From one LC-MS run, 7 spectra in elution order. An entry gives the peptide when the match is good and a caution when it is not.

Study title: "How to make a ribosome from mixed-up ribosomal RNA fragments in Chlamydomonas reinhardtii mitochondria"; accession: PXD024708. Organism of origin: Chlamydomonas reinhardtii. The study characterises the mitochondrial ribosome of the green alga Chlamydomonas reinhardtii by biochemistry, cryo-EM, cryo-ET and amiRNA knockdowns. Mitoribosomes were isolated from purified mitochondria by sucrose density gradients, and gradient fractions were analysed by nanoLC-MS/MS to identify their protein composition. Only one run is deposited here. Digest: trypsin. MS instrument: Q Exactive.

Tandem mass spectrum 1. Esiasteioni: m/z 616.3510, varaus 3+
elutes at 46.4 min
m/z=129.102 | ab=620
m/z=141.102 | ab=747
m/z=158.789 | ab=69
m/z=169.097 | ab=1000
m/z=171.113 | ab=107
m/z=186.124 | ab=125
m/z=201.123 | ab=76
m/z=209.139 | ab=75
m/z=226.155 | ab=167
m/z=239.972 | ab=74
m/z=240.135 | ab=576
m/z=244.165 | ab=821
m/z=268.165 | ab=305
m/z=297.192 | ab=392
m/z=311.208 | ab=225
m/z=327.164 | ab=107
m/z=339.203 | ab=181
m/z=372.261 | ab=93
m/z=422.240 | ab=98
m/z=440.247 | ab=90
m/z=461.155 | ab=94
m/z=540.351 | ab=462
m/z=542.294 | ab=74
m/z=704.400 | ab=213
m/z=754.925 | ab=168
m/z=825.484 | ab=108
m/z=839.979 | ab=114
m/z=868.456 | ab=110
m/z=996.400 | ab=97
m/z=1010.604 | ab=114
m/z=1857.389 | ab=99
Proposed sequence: APAVTPSAAAGKDAVPAKPK (prob. 90%)
Mods: none
Calculated mass: 1846.0312 Da
Precursor error: -0.0 ppm
Bond coverage: 9 of 19
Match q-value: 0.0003
Neutral mass: 1846.031 Da
Matched peaks: 169.097 is b2, 244.165 is y2, 141.102 is a2, 129.102 is y1-H2O, 240.135 is b3, 540.351 is y5, 297.192 is PAK internal, 268.165 is PAV internal, 311.208 is a4, 704.400 is y15(2+), 339.203 is b4, 754.925 is y16(2+), 226.155 is y2-H2O, 186.124 is GK internal, 1010.604 is y10, 839.979 is y18(2+), 825.484 is y8, 171.113 is AV internal, 327.164 is PSAA internal, 422.240 is b5-H2O, 372.261 is y3, 440.247 is b5, 201.123 is VT internal

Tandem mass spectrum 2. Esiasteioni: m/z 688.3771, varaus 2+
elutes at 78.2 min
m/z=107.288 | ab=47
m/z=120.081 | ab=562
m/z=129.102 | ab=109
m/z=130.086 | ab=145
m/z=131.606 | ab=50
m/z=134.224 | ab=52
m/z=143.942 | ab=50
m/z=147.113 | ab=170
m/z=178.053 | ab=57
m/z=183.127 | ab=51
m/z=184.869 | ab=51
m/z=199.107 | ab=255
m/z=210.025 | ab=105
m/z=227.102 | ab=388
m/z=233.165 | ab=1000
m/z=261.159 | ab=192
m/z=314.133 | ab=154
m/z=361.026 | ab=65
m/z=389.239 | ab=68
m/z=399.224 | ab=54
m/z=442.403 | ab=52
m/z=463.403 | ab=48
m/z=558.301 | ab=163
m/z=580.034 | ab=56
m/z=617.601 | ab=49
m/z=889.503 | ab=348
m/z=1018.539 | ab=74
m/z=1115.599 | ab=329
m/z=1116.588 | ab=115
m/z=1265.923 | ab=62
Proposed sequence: FIPESIGKDIEK (prob. 90%)
Mods: none
Calculated mass: 1374.7395 Da
Precursor error: +0.1 ppm
Bond coverage: 5 of 11
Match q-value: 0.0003
Neutral mass: 1374.740 Da
Matched peaks: 233.165 is a2, 120.081 is Imm-F, 227.102 is PE internal, 889.503 is y8, 1115.599 is y10, 199.107 is PE-CO internal, 261.159 is b2, 147.113 is y1, 558.301 is y10(2+), 314.133 is PES internal, 130.086 is y1-NH3, 129.102 is y1-H2O, 1018.539 is y9, 389.239 is y3

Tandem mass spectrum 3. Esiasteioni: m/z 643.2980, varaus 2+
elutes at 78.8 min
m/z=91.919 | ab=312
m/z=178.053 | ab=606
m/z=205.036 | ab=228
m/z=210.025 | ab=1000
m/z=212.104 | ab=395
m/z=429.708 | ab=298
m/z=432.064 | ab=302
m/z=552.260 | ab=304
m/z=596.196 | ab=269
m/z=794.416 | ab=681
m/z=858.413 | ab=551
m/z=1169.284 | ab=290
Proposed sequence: NPTDPYLM(ox)YR (prob. 60%)
Neutral mass: 1284.581 Da
Matched peaks: 794.416 is y6-CH4SO, 858.413 is y6, 212.104 is b2, 429.708 is y6(2+)

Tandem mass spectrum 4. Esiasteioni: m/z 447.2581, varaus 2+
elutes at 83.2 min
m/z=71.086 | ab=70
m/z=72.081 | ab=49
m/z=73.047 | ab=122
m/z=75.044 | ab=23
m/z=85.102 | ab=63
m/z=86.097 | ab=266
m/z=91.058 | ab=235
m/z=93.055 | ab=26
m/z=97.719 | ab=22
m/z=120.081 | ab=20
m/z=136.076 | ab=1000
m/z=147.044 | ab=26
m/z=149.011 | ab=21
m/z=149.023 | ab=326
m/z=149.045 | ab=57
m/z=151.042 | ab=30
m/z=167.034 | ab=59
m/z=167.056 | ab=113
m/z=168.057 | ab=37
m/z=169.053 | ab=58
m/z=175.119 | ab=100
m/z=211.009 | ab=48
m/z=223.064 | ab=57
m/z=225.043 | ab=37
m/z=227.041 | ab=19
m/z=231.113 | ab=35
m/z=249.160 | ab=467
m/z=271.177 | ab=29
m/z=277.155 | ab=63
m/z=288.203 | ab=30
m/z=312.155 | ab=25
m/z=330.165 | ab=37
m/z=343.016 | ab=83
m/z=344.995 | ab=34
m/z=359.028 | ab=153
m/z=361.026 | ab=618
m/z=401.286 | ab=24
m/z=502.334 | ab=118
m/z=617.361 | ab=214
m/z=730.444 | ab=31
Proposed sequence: YLDTLIR (prob. 99%)
Mods: none
Calculated mass: 892.5018 Da
Precursor error: -0.2 ppm
Bond coverage: 6 of 6
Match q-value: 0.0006
Neutral mass: 892.502 Da
Matched peaks: 136.076 is Imm-Y, 249.160 is a2, 86.097 is Imm-L/I, 617.361 is y5, 502.334 is y4, 175.119 is y1, 277.155 is b2, 330.165 is LDT internal, 730.444 is y6, 288.203 is y2, 271.177 is y2-NH3, 312.155 is LDT-H2O internal, 401.286 is y3

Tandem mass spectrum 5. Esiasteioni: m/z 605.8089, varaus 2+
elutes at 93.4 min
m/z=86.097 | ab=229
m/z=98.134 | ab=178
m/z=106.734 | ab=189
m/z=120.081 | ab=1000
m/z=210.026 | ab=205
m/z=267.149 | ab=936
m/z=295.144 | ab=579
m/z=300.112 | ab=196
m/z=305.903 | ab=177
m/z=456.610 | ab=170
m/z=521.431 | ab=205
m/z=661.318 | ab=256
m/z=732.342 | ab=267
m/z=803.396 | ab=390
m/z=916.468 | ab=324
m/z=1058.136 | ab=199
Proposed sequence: FFLAAAEADAGK (prob. 90%)
Mods: none
Calculated mass: 1209.6030 Da
Precursor error: +0.2 ppm
Bond coverage: 4 of 11
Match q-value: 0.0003
Neutral mass: 1209.603 Da
Matched peaks: 120.081 is Imm-F, 267.149 is a2, 295.144 is b2, 803.396 is y9, 916.468 is y10, 732.342 is y8, 661.318 is y7, 86.097 is Imm-L/I

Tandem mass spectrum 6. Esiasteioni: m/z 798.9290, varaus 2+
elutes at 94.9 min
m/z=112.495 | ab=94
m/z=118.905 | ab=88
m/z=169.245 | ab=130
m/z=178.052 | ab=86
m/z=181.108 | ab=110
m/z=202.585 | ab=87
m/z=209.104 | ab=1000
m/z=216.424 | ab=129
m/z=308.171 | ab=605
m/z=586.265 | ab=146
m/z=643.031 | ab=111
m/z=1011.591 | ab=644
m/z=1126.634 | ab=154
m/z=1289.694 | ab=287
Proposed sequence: AHVYDPAAAAALVATR (prob. 90%)
Mods: none
Calculated mass: 1595.8420 Da
Precursor error: +0.9 ppm
Bond coverage: 4 of 15
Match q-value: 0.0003
Neutral mass: 1595.843 Da
Matched peaks: 209.104 is b2, 1011.591 is y11, 308.171 is b3, 1289.694 is y13, 1126.634 is y12, 586.265 is b5, 181.108 is a2

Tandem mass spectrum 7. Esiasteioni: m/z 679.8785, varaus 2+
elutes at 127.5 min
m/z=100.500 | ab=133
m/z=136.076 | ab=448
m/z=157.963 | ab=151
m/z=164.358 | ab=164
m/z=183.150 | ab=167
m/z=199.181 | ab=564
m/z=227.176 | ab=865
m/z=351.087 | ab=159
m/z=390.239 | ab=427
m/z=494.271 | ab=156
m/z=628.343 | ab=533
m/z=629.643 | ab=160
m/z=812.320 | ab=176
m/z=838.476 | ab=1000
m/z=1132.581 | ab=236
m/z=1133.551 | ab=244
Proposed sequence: IIYMPLPDALGR (prob. 90%)
Mods: none
Calculated mass: 1357.7428 Da
Precursor error: -0.3 ppm
Bond coverage: 4 of 11
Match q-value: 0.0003
Neutral mass: 1357.742 Da
Matched peaks: 838.476 is y8, 227.176 is b2, 199.181 is a2, 628.343 is y6, 136.076 is Imm-Y, 390.239 is b3, 1132.581 is y10